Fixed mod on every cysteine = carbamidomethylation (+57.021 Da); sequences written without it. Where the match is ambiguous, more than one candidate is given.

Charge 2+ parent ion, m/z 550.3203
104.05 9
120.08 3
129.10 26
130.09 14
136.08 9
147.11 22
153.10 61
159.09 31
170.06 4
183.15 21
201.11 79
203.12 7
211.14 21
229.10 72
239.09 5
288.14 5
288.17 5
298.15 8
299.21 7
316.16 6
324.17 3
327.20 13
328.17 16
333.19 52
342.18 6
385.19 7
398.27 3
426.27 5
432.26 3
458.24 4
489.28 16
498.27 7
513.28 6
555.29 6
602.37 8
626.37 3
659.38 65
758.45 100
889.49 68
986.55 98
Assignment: MPLVGLGVWK - 0.99
Modifications: none
Elemental formula: C53H86N12O11S
Error: +0.1 ppm
Matched intensity: 63%
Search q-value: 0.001
Source protein: Trifunctional aldehyde reductase/xylose reductase/glucose 1-dehydrogenase (NADP(+)) (DASC09_041170, A0AAV5QPM5)
Protein positions: 13-22
Neutral mass: 1098.626 Da
Specificity: one end was not made by the enzyme
Order not fixed by the main ion series: M1-P2
Matched peaks:
104.05 9 imm. M
120.08 3 none
129.10 26 y1-H2O
130.09 14 y1-NH3
136.08 9 none
147.11 22 y1
153.10 61 none
159.09 31 imm. W
170.06 4 none
183.15 21 int. PL-CO
201.11 79 a2
203.12 7 none
211.14 21 int. PL
229.10 72 b2
239.09 5 none
288.14 5 none
288.17 5 none
298.15 8 none
299.21 7 none
316.16 6 y2-NH3
324.17 3 b3-H2O
327.20 13 int. VGLG
328.17 16 none
333.19 52 y2
342.18 6 b3
385.19 7 none
398.27 3 none
426.27 5 none
432.26 3 y3
458.24 4 none
489.28 16 y4
498.27 7 b5
513.28 6 none
555.29 6 none
602.37 8 y5
626.37 3 none
659.38 65 y6
758.45 100 y7
889.49 68 none
986.55 98 none

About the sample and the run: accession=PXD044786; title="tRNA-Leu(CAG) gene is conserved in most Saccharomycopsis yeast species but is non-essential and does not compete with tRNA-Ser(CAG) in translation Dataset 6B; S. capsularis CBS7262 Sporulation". Source species: Saccharomycopsis capsularis. Sample conditions: strain: CBS7262; material: cells; treatment: sporulation conditions; medium: YM agar; time: 24 days at 25°C. Enzyme used for proteolysis: trypsin. Source instrument: Q Exactive. Where isotope peaks gave a fragment's charge, it was converted to its singly charged m/z.